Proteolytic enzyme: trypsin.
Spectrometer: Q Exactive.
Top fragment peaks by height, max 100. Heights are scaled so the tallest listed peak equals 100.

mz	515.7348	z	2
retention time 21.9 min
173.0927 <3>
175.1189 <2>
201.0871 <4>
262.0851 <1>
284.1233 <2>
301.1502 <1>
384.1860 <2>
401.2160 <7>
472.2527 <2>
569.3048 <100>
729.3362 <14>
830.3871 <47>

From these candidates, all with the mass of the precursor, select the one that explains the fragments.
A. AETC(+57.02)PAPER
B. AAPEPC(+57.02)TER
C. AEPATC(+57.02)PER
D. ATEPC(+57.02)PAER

A, i.e. AETC(+57.02)PAPER. Matching b and y ions: 7 for A, 1 for B, 4 for C and 4 for D.

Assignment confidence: almost certain, 99%
Fragment ions: 569.3048 -> y_5+ | 830.3871 -> y_7+ | 729.3362 -> y_6+ | 401.2160 -> y_3+ | 201.0871 -> b_2+ | 173.0927 -> a_2+ | 472.2527 -> y_4+ | 384.1860 -> y_3-NH3+ | 175.1189 -> y_1+ | 284.1233 -> b_3-H2O+ | 262.0851 -> TC(+57.02) internal